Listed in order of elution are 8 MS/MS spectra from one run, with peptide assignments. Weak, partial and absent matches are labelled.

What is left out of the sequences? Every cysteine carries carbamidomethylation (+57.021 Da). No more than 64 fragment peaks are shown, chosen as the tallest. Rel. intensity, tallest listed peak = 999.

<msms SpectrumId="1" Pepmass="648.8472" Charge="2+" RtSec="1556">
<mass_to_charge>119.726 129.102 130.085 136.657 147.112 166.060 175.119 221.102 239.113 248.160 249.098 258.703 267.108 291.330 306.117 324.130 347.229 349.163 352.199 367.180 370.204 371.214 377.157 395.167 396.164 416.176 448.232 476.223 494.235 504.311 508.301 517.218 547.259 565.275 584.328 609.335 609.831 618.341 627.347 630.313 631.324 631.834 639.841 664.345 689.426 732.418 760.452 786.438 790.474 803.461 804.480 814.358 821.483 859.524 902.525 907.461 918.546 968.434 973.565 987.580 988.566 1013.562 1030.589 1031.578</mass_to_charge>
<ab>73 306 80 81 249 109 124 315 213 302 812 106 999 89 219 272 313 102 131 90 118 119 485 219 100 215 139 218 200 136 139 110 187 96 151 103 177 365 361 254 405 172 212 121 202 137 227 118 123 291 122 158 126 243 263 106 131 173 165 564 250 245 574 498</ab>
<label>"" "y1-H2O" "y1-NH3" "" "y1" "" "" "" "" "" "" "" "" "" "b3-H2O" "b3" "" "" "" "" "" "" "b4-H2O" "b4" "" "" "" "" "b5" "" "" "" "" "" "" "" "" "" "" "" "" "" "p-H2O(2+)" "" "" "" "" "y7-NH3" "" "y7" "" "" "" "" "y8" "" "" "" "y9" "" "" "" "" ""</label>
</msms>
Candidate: GHEAVESLQAKK 0.80; or GEHAVESLQAKK 0.05
Observed mass: 1295.680 Da

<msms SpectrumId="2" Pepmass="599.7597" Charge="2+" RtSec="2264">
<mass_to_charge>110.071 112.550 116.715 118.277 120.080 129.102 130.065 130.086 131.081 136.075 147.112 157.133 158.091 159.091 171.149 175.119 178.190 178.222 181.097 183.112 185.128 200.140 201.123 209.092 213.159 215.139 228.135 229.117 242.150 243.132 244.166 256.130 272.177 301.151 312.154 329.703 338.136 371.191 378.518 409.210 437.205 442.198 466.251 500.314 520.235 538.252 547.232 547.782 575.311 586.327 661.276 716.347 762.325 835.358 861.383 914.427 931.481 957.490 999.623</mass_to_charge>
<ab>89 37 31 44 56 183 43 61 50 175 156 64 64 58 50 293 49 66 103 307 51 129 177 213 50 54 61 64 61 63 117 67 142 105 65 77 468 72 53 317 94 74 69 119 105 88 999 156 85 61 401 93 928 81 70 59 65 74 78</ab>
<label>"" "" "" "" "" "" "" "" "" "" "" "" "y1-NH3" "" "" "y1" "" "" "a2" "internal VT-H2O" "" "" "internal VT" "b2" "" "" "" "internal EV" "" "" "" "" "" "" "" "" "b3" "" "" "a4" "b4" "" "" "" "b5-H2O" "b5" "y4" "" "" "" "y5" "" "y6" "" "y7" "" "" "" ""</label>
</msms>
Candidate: [Gln->pyro-Glu]-QPEVTNPCDR 0.99
Modifications: cyclisation to pyroglutamate on the N-terminus; Formula: C48H75N15O19S; Calculated monoisotopic mass: 1197.5084 Da; Error: -3.0 ppm; Matched intensity: 58%; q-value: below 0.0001; Source protein: Prolow-density lipoprotein receptor-related protein 1 (LRP1, Q07954); Observed mass: 1197.505 Da

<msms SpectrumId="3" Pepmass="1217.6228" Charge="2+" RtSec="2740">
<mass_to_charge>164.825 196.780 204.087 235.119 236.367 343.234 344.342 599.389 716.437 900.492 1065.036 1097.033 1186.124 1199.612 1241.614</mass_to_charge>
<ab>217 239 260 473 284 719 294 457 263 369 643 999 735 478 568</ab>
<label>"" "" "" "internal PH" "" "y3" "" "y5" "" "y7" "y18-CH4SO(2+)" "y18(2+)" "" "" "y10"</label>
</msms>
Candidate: IKPHLM[Oxidation]SQELPEDWDKQPVK 0.90
Modifications: oxidation on M6; Formula: C109H172N28O33S; Calculated monoisotopic mass: 2433.2362 Da; Error: -2.1 ppm; Matched intensity: 60%; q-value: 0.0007; Source protein: Protein disulfide-isomerase (P4HB, P07237); Observed mass: 2433.231 Da

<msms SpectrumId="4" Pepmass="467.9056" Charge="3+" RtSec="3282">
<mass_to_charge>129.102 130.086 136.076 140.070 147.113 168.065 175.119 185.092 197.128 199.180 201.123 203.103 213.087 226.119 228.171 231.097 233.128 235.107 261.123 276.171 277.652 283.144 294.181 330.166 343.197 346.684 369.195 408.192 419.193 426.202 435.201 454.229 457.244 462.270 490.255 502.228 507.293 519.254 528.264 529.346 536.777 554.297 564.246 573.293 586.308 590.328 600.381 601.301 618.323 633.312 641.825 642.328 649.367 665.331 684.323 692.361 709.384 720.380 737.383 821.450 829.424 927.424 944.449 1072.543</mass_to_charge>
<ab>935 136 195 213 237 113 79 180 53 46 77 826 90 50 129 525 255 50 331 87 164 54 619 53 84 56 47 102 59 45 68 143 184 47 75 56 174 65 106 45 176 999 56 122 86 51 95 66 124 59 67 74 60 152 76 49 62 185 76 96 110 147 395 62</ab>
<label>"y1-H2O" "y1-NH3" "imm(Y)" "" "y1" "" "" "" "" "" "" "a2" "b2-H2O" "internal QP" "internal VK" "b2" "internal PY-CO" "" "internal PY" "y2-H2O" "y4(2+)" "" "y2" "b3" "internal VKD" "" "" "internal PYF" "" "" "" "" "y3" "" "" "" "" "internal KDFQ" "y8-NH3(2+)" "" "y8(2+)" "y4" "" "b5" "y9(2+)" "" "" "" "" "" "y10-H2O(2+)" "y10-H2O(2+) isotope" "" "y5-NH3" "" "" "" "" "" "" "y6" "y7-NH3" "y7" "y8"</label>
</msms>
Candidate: TEVKDFQPYFK 0.99
Modifications: none; Formula: C67H96N14O19; Calculated monoisotopic mass: 1400.6976 Da; Error: -1.9 ppm; Matched intensity: 73%; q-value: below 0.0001; Source protein: Peroxiredoxin-like 2A (PRXL2A, Q9BRX8); Observed mass: 1400.695 Da

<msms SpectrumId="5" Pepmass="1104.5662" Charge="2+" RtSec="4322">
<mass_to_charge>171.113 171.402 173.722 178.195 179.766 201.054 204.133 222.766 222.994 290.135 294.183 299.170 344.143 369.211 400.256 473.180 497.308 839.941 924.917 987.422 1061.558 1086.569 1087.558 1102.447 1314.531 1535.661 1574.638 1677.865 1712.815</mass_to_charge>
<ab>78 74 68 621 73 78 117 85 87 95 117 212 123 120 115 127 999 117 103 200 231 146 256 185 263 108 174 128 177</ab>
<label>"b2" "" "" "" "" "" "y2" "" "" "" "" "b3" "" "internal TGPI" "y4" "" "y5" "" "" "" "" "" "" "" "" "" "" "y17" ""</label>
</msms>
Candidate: GLQMTGPISTHSLESTAPPVGK 0.90
Modifications: none; Formula: C95H158N26O32S; Calculated monoisotopic mass: 2207.1256 Da; Error: -3.5 ppm; Matched intensity: 34%; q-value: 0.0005; Source protein: GATOR1 complex protein DEPDC5 (DEPDC5, O75140); Observed mass: 2207.118 Da
Looks chimeric with: VEDYEPYPDDGMGYGDYPK/2 at m/z 1105.45, with b3 344.143, y9 987.422, y10 1102.447, y12 1314.531, y14 1574.638

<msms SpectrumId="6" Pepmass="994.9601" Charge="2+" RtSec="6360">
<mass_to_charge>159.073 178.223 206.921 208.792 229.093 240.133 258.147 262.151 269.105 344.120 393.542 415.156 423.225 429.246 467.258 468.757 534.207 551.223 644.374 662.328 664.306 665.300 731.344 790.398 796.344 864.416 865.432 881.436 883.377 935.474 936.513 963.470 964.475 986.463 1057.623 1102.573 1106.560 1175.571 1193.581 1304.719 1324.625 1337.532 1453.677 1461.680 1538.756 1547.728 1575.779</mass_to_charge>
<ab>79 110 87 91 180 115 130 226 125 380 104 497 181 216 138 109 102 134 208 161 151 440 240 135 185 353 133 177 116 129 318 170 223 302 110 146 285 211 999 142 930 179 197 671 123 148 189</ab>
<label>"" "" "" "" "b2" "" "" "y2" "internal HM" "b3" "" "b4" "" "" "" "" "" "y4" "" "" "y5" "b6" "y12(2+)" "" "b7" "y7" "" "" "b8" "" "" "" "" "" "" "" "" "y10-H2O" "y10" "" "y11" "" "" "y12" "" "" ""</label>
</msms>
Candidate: NNDALHMSLESLICESR 0.99
Modifications: only the fixed ones; Formula: C80H133N25O30S2; Calculated monoisotopic mass: 1987.9092 Da; Error: -1.8 ppm; Matched intensity: 54%; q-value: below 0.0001; Source protein: Unconventional myosin-VI (MYO6, Q9UM54); Observed mass: 1987.906 Da

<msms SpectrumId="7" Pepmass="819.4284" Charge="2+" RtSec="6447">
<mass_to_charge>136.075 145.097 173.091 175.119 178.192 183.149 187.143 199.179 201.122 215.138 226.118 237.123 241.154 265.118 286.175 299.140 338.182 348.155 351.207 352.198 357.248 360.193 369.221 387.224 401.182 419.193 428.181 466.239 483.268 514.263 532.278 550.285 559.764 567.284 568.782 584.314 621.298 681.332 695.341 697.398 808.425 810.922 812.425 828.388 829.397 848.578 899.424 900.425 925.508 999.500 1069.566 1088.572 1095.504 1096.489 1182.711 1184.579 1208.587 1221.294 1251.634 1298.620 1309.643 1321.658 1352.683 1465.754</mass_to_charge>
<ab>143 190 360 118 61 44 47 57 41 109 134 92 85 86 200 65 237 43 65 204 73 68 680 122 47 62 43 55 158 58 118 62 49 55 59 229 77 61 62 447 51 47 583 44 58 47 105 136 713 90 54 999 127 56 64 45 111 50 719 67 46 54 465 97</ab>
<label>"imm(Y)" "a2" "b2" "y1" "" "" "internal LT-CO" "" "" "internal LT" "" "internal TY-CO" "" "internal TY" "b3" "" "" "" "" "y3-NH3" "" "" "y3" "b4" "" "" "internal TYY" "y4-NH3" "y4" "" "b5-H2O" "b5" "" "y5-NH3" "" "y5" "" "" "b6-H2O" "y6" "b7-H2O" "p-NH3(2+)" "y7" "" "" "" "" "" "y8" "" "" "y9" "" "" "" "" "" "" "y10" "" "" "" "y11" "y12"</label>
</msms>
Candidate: TALTYYLDITNPPR 0.99
Modifications: none; Formula: C75H116N18O23; Calculated monoisotopic mass: 1636.8461 Da; Error: -2.3 ppm; Matched intensity: 74%; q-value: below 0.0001; Source protein: NADPH--cytochrome P450 reductase (POR, P16435); Observed mass: 1636.842 Da

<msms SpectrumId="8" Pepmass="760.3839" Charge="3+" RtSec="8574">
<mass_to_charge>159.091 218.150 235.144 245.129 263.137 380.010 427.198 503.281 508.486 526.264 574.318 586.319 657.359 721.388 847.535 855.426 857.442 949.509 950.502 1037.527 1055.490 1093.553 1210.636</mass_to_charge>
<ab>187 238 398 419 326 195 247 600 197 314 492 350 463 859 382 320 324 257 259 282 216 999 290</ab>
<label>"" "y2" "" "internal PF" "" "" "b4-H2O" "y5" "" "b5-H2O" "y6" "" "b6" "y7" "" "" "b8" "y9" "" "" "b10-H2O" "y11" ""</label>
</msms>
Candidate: EAPFVLEASEIGSDLFAGVEAK 0.90
Modifications: none; Formula: C103H159N23O35; Calculated monoisotopic mass: 2278.1369 Da; Error: -3.1 ppm; Matched intensity: 63%; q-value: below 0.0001; Source protein: Beta-tectorin (TECTB, Q96PL2); Observed mass: 2278.130 Da

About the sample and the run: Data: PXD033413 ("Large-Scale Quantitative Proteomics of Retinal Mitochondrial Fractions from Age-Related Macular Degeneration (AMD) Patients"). The origin of the sample is Homo sapiens. Experimental condition: material: retinal pigment epithelium, organelle-enriched fraction; clinical group: early AMD (Minnesota Grading System stage 2). Proteins were proteolysed with trypsin. The mass spectrometer used for acquisition was Orbitrap Fusion Lumos.